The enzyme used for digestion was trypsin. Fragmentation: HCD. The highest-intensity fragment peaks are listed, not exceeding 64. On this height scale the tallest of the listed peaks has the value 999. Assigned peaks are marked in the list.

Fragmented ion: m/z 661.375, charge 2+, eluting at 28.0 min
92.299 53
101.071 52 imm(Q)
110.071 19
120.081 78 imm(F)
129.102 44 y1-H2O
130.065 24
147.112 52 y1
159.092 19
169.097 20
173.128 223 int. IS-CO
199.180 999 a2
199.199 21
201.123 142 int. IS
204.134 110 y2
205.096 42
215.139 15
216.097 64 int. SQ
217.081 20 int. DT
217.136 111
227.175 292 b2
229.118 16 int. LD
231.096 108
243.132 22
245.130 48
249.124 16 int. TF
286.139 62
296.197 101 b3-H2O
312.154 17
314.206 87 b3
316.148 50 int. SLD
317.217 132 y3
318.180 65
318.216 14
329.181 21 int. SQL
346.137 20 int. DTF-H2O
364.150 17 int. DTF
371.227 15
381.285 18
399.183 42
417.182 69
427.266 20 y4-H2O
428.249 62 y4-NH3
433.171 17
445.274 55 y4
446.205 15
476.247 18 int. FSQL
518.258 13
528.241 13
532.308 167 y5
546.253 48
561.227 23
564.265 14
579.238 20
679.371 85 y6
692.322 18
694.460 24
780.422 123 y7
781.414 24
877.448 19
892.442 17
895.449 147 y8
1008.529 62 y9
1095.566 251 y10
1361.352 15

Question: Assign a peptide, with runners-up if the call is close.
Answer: {"LISLDTFSQLGK": 0.99}

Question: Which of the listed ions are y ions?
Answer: y1, y2, y3, y4, y5, y6, y7, y8, y9 and y10.

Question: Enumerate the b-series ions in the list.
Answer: b2 and b3.